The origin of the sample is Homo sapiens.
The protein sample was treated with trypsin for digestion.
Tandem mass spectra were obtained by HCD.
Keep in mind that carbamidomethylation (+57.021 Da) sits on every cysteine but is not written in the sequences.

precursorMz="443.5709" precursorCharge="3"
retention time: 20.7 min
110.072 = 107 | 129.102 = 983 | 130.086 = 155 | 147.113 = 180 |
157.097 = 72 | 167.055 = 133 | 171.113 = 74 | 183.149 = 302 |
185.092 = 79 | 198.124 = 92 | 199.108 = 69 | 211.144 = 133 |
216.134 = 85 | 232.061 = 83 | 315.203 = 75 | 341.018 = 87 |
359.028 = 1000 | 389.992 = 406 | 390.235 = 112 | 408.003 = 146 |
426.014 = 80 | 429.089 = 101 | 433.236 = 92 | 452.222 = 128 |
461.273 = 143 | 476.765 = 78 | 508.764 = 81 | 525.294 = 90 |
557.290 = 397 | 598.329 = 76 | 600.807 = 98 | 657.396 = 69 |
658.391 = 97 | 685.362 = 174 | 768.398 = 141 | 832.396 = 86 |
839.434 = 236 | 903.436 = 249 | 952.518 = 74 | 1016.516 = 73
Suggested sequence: KSPLAM[Oxidation]SHASGVK (prob. 99%)
Mods: oxidation on M6; Molecular formula: C56H97N17O18S; Calculated monoisotopic mass: 1327.6918 Da; Precursor error: -0.7 ppm; Explained intensity: 57%; Protein's organism: Homo sapiens; Stretches of unproven order: S10-V12
Assigned peaks:
110.072 → Imm-H
129.102 → y1-H2O
130.086 → y1-NH3
147.113 → y1
157.097 → b3^2
198.124 → b2-H2O
199.108 → b2-NH3
216.134 → b2
390.235 → y4
452.222 → y9^2
461.273 → y5
476.765 → y10-CH4SO^2
508.764 → y10^2
525.294 → y11-CH4SO^2
557.290 → y11^2
598.329 → y6
600.807 → y12^2
685.362 → y7
768.398 → y8-CH4SO
832.396 → y8
839.434 → y9-CH4SO
903.436 → y9
952.518 → y10-CH4SO
1016.516 → y10